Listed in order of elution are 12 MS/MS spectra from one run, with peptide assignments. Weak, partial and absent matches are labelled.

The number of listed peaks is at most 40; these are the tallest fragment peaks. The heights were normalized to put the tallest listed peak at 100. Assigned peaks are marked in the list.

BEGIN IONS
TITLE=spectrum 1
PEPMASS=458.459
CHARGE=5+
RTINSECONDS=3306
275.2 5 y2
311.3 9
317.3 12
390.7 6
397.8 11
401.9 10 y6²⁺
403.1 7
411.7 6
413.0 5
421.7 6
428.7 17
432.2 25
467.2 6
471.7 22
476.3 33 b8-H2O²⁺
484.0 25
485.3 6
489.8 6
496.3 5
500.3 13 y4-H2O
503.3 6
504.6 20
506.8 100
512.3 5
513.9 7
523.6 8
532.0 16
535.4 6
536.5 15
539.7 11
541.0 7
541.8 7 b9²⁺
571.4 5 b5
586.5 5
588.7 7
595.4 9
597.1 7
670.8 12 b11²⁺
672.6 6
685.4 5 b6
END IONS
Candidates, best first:
1) DSRLVNHFIQEFKRKN(+0.98)KK	0.55
2) DSRLVNHFIQ(+0.98)EFKRKNKK	0.20
3) DSRLVNHFIQEFKR(+0.98)KNKK	0.20
Protein's organism: Schizosaccharomyces pombe

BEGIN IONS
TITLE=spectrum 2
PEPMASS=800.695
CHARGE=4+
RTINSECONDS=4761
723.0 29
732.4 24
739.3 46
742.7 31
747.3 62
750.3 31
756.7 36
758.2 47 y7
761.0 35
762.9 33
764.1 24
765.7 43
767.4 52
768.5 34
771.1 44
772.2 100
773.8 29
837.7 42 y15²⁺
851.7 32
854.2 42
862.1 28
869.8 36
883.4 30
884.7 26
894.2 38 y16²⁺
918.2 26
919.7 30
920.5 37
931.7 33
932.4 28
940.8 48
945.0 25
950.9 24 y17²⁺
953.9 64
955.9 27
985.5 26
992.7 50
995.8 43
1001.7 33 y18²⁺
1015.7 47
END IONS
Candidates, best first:
1) DVKVAEKVSKLTNIEFKTAPNKFEALAAH with an M+1 precursor	0.90
Mods: none
Calculated mass: 3197.7448 Da
Protein's organism: Schizosaccharomyces pombe
Stretches of unproven order: D1-L11, E15-K22, F23-H29

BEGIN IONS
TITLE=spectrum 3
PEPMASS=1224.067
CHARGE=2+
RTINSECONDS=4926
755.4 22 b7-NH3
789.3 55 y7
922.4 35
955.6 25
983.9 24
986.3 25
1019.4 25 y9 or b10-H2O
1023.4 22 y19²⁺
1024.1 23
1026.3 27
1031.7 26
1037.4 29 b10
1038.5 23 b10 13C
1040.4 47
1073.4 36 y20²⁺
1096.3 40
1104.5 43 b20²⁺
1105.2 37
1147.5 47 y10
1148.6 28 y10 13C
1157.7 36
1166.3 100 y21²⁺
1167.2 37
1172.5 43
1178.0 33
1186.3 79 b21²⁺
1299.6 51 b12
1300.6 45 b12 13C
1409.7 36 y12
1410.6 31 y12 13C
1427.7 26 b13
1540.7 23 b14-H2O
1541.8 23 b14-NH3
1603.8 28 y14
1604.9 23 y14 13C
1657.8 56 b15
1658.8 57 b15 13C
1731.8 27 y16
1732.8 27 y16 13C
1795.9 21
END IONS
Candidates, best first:
1) DWVGEQGAGHYVKMVHNGIEYG with an M+1 precursor	0.99
Mods: none
Calculated mass: 2445.1172 Da
Protein's organism: Schizosaccharomyces pombe
Stretches of unproven order: G4-Q6, G7-A8, G9-H10, Y11-V12, M14-V15, H16-E20

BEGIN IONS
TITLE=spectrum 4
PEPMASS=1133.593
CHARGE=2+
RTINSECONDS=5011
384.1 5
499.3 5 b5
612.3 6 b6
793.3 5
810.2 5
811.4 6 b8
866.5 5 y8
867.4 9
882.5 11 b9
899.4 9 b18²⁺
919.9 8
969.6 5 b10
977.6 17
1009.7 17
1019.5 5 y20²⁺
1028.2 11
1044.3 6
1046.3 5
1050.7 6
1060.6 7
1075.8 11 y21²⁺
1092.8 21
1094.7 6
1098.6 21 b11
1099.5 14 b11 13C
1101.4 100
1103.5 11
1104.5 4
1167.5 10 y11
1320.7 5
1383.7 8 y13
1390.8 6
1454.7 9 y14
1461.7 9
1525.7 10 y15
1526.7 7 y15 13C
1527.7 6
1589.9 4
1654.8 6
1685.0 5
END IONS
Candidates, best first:
1) DIKAAIKAASEGPM(+15.99)KGVLGYTE with an M+1 precursor	0.98
Mods: oxidation on M14
Calculated mass: 2264.1722 Da
Stretches of unproven order: K3-A5, G12-M14, K15-L18, G19-E22

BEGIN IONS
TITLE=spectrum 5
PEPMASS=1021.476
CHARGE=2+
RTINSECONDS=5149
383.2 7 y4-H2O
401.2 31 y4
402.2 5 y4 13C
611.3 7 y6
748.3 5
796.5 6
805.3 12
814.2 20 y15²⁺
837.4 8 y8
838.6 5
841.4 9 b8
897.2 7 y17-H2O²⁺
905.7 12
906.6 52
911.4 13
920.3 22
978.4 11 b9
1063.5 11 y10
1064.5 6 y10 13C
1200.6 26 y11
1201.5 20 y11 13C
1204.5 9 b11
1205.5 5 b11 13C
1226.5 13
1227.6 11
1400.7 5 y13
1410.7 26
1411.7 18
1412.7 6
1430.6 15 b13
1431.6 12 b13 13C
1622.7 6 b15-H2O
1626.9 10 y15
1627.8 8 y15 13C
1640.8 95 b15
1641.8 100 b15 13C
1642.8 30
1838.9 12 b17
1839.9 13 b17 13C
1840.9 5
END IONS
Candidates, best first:
1) DDPSPETVHPEPEPIPTPS with an M+1 precursor	0.99
Mods: none
Calculated mass: 2039.9324 Da
Protein's organism: Schizosaccharomyces pombe
Stretches of unproven order: D1-S4, P5-E6, T7-V8, P10-E11, P12-E13, P14-I15, P16-T17, P18-S19

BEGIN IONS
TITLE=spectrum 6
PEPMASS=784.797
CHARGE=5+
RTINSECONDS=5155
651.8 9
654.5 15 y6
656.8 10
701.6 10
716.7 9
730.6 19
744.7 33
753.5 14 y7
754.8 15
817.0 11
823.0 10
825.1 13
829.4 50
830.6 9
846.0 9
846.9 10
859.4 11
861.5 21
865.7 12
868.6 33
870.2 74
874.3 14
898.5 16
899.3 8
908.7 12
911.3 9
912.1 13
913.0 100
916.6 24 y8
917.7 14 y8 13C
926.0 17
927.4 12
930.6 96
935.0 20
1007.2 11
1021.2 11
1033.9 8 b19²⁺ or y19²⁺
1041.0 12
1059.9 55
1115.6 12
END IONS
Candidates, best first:
1) DSAGIYHGTSEAQHERLNVYFNEAAGGKYVPRAVLV with an M+1 precursor	0.85
2) anything else	0.15
Mods: none
Calculated mass: 3917.9449 Da
Protein's organism: Schizosaccharomyces pombe
Stretches of unproven order: D1-K28, P31-V36

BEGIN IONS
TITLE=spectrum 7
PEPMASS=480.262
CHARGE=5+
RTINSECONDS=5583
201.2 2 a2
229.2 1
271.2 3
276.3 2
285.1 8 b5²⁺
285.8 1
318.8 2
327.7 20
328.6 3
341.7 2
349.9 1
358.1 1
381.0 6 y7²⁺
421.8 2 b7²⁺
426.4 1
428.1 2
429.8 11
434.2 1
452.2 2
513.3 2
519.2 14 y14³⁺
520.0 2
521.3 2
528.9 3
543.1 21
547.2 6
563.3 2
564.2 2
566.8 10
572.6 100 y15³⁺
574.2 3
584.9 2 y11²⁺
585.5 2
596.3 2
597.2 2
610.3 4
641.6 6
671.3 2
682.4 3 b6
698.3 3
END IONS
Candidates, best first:
1) DLRSPIC(+57.02)C(+57.02)ILGHVDTGKTKLL with an M+1 precursor	0.99
Mods: carbamidomethylation on C7 and carbamidomethylation on C8
Calculated mass: 2395.2716 Da
Protein's organism: Schizosaccharomyces pombe
Stretches of unproven order: D1-P5, C8-L10, G11-D14, T15-L21

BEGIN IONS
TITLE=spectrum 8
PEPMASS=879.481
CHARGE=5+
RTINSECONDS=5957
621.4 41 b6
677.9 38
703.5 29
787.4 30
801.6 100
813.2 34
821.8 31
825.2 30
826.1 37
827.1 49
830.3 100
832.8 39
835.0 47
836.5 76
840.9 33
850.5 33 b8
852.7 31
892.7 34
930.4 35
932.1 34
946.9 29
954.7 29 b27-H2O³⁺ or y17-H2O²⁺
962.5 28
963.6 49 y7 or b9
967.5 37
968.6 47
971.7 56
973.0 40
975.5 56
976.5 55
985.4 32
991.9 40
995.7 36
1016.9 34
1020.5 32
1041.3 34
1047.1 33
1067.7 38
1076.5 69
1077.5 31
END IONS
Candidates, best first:
1) DEMGMGKTIQTIALLLSEPRGKPTLVVAPVVAIMQWKEEI with an M+1 precursor	0.60
2) anything else	0.40

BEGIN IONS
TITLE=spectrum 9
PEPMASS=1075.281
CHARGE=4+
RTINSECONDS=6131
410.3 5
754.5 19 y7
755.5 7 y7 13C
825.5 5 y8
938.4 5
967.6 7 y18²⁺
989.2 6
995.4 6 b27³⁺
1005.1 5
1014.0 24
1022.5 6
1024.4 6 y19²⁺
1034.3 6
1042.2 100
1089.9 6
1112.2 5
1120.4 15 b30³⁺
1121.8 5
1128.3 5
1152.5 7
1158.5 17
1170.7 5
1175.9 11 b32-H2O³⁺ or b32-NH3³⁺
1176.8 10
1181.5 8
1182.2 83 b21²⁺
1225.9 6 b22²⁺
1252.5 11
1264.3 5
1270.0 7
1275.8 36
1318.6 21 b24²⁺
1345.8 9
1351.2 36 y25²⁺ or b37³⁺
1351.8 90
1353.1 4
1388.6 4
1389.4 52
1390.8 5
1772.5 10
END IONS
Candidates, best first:
1) DAPM(+15.99)YVVGVNEEKFNPSEKVISNASC(+57.02)TTNC(+57.02)LAPLAKVIN with an M+2 precursor	0.70
2) DAPM(+15.99)YVVGVNEEKFNPSEKVISN(+0.98)ASC(+57.02)TTNC(+57.02)LAPLAKVIN with an M+1 precursor	0.05
3) DAPM(+15.99)YVVGVN(+0.98)EEKFNPSEKVISNASC(+57.02)TTNC(+57.02)LAPLAKVIN with an M+1 precursor	0.05
4) anything else	0.20

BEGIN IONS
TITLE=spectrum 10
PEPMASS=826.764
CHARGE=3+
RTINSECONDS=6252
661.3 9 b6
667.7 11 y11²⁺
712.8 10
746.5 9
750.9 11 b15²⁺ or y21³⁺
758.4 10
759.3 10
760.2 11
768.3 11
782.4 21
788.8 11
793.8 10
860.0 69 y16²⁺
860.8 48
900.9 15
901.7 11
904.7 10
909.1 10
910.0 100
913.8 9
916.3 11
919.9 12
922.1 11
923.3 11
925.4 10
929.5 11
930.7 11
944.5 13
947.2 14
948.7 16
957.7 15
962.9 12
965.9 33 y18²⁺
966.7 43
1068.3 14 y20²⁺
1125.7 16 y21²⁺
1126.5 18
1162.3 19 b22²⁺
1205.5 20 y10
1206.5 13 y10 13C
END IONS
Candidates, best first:
1) DIDGFLVGGASLKPEFHNIVNVH	0.90
Mods: none
Calculated mass: 2477.2703 Da
Protein's organism: Schizosaccharomyces pombe
Stretches of unproven order: D1-I2, G4-F5, G8-L12, P14-V22

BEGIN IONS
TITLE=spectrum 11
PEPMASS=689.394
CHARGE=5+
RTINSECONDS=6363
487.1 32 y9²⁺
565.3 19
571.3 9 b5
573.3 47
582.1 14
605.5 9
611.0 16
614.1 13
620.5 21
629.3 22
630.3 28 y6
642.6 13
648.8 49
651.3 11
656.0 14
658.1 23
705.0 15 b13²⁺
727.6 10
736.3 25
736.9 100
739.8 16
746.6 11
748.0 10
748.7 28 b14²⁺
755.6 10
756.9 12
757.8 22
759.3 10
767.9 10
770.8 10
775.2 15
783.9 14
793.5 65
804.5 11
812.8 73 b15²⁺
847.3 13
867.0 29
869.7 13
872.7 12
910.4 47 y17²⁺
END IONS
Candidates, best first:
1) DAVERVLRMPAVASKSFLITIGDRSVTGLIAR with an M+1 precursor	0.90
Mods: none
Calculated mass: 3440.9290 Da
Protein's organism: Schizosaccharomyces pombe
Stretches of unproven order: D1-R5, V6-A13, S16-D23, R24-V26, T27-R32

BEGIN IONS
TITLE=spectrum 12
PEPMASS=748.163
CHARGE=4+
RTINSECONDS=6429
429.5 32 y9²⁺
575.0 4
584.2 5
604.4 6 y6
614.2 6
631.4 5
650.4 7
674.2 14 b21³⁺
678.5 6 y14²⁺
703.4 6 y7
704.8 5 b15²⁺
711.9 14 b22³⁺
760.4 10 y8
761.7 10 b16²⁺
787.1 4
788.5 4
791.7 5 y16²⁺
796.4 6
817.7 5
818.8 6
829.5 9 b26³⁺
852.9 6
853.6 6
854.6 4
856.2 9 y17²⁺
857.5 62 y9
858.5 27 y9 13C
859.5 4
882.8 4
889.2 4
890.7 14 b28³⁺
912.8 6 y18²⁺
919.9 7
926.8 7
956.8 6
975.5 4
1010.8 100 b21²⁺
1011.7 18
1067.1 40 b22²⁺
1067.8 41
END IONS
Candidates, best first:
1) (+26.02)-DALSHVSTGGGASLELLEGKALPGVVALSSK	0.55
2) anything else	0.45

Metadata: The sample analysed here came from Schizosaccharomyces pombe OY26. The sample: strain: oy26; material: whole cell lysate; extract: in-gel digest with AspN. Digest: Asp-N. Instrument: LTQ Orbitrap Elite, CID. Fragment masses are of low resolution, good to about 0.5 m/z.